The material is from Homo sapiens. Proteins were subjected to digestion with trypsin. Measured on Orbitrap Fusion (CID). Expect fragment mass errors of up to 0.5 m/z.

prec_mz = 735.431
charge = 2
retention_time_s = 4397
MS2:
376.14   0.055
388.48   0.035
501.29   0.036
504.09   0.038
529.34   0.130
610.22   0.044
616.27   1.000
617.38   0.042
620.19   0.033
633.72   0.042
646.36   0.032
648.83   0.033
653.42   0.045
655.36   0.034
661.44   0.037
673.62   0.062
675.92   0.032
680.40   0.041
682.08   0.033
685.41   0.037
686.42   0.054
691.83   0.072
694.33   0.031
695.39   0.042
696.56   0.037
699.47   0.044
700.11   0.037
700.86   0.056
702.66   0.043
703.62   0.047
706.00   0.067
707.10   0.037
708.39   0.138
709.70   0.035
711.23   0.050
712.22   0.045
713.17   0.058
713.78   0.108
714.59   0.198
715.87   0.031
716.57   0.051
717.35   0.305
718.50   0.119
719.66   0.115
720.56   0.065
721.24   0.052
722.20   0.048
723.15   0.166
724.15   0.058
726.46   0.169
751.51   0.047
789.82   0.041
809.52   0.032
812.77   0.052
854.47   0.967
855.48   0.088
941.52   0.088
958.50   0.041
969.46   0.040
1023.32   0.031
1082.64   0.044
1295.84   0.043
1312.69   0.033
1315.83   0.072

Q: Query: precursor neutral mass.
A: The m/z less the proton mass (1.00728), all multiplied by 2, is 1468.847 Da.

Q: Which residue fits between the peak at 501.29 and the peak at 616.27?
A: Between the peaks lies a gap of 114.98, matching aspartate (D), for which the residue mass is 115.03.

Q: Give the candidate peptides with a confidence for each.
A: [TMT6plex]-GTLDPVEK[Acetyl]ALR
Est. probability: 0.99

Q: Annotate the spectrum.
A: 529.34 is y4, 854.47 is y7, 969.46 is y8, 1082.64 is y9, 501.29 is b3, 616.27 is b4, 941.52 is b7, 1295.84 is b10, 695.39 is b5-H2O, 685.41 is a5, 726.46 is prec-H2O²⁺, 617.38 is b4 M+1, 855.48 is y7 M+1

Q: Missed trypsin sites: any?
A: Missed cleavages: none.

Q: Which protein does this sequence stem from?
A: Heat shock cognate 71 kDa protein (HSPA8, P11142), residues 312 to 322.